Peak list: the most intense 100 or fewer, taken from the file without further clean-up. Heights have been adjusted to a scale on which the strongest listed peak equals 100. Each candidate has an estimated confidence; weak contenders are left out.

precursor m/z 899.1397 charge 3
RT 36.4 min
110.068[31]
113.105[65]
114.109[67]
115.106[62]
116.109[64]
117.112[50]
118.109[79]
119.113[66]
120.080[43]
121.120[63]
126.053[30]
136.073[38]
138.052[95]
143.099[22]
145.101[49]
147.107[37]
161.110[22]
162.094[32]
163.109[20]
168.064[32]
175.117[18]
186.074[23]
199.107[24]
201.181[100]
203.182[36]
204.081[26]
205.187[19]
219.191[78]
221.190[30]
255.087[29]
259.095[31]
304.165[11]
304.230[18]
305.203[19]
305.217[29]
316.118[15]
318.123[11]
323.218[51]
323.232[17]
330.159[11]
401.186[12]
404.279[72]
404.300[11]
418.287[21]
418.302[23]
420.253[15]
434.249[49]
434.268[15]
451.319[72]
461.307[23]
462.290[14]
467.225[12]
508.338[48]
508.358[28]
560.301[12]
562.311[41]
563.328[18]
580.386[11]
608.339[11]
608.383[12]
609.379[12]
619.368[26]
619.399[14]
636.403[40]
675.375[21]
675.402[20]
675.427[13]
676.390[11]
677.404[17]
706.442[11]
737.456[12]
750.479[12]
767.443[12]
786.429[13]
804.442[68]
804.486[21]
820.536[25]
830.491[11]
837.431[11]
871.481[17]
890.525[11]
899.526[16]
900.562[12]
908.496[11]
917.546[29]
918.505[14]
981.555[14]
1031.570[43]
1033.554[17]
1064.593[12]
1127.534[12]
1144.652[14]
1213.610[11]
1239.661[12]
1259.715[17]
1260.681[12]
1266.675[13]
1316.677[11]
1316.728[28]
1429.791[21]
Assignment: (itraq8)-EQLELNLDGLTTDEAIQGK(itraq8)
Confidence in the match: confident, 99%
PTMs: an iTRAQ 8-plex tag on the N-terminus and an iTRAQ 8-plex tag on K19 | Precursor error: -20.9 ppm | Intensity explained: 37% | Neutral mass: 2694.397 Da | Residues the ladder does not order: L5-N6, D8-G9, D13-E14, A15-I16
Peak labels: y1 = 451.319; y2 = 508.338; y3 = 636.403; y5 = 820.536; y7 = 1064.593; y9 = 1266.675; b1 = 434.249; b2 = 562.311; b3 = 675.402; b4 = 804.442; b6 = 1031.570; b7 = 1144.652; b9 = 1316.677; b10 = 1429.791; y3-NH3 = 619.368; b4-H2O = 786.429; reporter = 113.105; reporter = 114.109; reporter = 115.106; reporter = 116.109; reporter = 117.112; reporter = 118.109; reporter = 119.113; reporter = 121.120

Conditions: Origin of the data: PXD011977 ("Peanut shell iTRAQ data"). The sample was prepared from Arachis hypogaea. Recorded for this sample: run type: fraction series; material: shell; extract: high-pH reversed-phase peptide fraction; itraq channels: mixed treatment conditions. The sample was digested using trypsin. For these measurements the instrument was TripleTOF 5600.